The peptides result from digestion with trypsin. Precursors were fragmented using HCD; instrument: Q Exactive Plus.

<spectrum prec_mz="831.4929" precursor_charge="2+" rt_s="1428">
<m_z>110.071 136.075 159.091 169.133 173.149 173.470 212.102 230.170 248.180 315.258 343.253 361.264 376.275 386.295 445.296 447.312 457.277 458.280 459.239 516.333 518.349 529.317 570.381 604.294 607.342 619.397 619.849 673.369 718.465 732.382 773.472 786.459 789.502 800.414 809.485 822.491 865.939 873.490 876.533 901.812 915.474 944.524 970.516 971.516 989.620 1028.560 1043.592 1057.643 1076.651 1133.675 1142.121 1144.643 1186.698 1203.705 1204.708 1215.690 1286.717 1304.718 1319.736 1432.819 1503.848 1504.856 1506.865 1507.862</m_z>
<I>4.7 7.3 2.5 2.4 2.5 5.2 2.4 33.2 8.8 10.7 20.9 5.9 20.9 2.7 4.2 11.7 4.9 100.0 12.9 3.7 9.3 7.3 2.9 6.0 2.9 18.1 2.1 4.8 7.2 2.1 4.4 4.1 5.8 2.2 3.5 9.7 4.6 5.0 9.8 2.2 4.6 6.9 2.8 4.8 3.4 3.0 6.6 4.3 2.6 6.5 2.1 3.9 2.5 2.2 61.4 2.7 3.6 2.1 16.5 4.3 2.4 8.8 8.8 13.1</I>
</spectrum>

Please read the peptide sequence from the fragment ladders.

The precursor appears at m/z 831.4929 with charge 2+; its neutral mass is 1660.971 Da.

The y ions, taken from the C-terminus, build up from water plus a proton (19.018):
y1 376.275: +357.257 = K(+229.16)
y2 447.312: +71.037 = A
y3 518.349: +71.037 = A
y4 619.397: +101.048 = T
y5 718.465: +99.068 = V
y6 789.502: +71.037 = A
y7 876.533: +87.031 = S
y8 989.620: +113.087 = L/I
y9 1076.651: +87.031 = S
y10 1133.675: +57.024 = G
y11 1204.708: +71.033 = A
y12 1319.736: +115.028 = a gap consistent with D
What remains between the final y ion and the whole peptide (MH+)? 342.24 = L/I with the terminal +229.16

b series, read from the N-terminus, beginning at a proton (1.007):
b1 343.253: +342.246 = L/I with the terminal +229.16
b2 458.280: +115.027 = a gap consistent with D
b3 529.317: +71.037 = A
b5 673.369: +144.052 = a gap, perhaps G + S
b6 786.459: +113.090 = L/I
b7 873.490: +87.031 = S
b8 944.524: +71.034 = A
b9 1043.592: +99.068 = V
b10 1144.643: +101.051 = T
b12 1286.717: +142.074 = a gap consistent with A + A
From the last b ion up to MH+ less water: 357.25 = K(+229.16)

Putting the steps together: (tmt)-L[115.027 Da]AGSLSAVTAAK(tmt). This is not a full sequence. L = Leu or Ile.

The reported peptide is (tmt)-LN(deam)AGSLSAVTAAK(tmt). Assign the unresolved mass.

115.027 Da is N(deam), whose residues add up to 115.027.
The whole peptide comes to 1660.977 Da, against 1660.971 measured.

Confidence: very strong, 99%
Fragment matches: 458.28 -> b2, 1204.71 -> y11, 230.17 -> whole tag, 343.25 -> b1, 376.28 -> y1, 619.40 -> y4, 1319.74 -> y12, 447.31 -> y2, 315.26 -> a1, 876.53 -> y7, 822.49 -> precursor-18^2, 518.35 -> y3, 529.32 -> b3, 718.47 -> y5, 944.52 -> b8, 1043.59 -> b9, 1133.68 -> y10, 789.50 -> y6, 873.49 -> b7, 673.37 -> b5, 786.46 -> b6, 1144.64 -> b10, 1286.72 -> b12, 989.62 -> y8, 1076.65 -> y9, 1186.70 -> y11-18